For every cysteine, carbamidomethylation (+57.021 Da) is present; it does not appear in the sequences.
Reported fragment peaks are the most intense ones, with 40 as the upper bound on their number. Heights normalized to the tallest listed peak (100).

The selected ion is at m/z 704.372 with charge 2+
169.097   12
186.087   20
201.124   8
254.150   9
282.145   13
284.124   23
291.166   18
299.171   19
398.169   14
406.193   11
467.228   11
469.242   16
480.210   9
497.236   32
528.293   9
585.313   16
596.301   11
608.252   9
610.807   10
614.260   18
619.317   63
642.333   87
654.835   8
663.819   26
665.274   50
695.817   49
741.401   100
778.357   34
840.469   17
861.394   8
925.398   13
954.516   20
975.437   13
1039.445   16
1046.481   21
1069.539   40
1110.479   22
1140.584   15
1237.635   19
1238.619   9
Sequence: VAPADNVVGGPQAGR
Confidence in the match: almost certain
Formula: C59H98N20O20; Theoretical neutral mass: 1406.7266 Da; Intensity explained: 56%; Bond coverage: 10 of 14; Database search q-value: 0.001; Source protein: LEM domain-containing protein (RvY_10517-1, A0A1D1VFF4); Position in protein: 183-197; Observed mass: 1406.729 Da; Order not fixed by the main ion series: P11-R15
Annotated peaks: 169.10 int(AP), 284.12 int(PAD), 398.17 int(PADN), 469.24 y10-NH3^2, 497.24 int(PADNV), 528.29 y5, 585.31 y6, 596.30 int(PADNVV), 610.81 y13-NH3^2, 619.32 y13^2, 642.33 y7, 654.84 y14^2, 741.40 y8, 840.47 y9, 954.52 y10, 1069.54 y11, 1140.58 y12, 1237.64 y13

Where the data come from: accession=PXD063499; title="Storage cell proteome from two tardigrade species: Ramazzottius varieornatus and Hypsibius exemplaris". The study's record names Ramazzottius varieornatus and Hypsibius exemplaris. Sample conditions: material: storage cells; treatment: starved 48 h. Digestion protease: trypsin. Mass spectrometer: Orbitrap Exploris 480. Fragmentation method: HCD.